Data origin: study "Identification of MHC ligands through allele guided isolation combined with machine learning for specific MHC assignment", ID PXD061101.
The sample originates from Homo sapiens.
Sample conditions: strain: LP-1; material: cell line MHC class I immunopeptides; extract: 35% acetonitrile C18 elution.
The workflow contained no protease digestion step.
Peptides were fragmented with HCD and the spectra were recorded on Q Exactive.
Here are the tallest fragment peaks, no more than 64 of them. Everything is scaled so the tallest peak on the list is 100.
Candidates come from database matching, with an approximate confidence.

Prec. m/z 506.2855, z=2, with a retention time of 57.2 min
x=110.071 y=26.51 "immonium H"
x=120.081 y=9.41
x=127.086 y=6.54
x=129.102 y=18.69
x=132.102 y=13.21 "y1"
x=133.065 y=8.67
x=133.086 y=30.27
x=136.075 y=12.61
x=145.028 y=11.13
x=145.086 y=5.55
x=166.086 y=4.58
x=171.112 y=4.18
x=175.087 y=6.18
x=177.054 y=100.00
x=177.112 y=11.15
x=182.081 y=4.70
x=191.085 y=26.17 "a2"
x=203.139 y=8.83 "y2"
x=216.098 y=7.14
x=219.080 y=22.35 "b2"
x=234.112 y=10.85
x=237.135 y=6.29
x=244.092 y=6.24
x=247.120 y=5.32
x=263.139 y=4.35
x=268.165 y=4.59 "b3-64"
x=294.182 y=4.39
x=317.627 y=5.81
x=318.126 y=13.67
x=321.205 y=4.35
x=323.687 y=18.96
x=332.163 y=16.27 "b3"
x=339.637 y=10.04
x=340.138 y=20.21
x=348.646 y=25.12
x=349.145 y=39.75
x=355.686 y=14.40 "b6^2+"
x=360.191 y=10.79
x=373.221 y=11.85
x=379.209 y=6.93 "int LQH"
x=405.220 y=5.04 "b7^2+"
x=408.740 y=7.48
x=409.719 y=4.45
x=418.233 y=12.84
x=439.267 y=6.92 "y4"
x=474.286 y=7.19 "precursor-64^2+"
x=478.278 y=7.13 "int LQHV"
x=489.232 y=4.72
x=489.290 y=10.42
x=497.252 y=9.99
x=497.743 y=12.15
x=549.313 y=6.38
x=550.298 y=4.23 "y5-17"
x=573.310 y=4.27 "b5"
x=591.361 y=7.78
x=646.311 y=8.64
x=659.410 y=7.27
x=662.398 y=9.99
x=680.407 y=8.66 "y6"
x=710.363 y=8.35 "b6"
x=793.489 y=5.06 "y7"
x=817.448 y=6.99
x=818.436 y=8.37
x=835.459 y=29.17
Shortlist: {"M(ox)ALLQHVAL": "high, 99%"}
Mods: oxidation on M1; Molecular formula: C45H78N12O12S; Calculated monoisotopic mass: 1010.5583 Da; Explained intensity: 25%; Bond coverage: 6 of 8; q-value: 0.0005; Protein: Rho guanine nucleotide exchange factor 1 (ARHGEF1, Q92888); Protein's organism: Homo sapiens; Measured neutral mass: 1010.556 Da; Stretches of unproven order: M1-A2, L4-Q5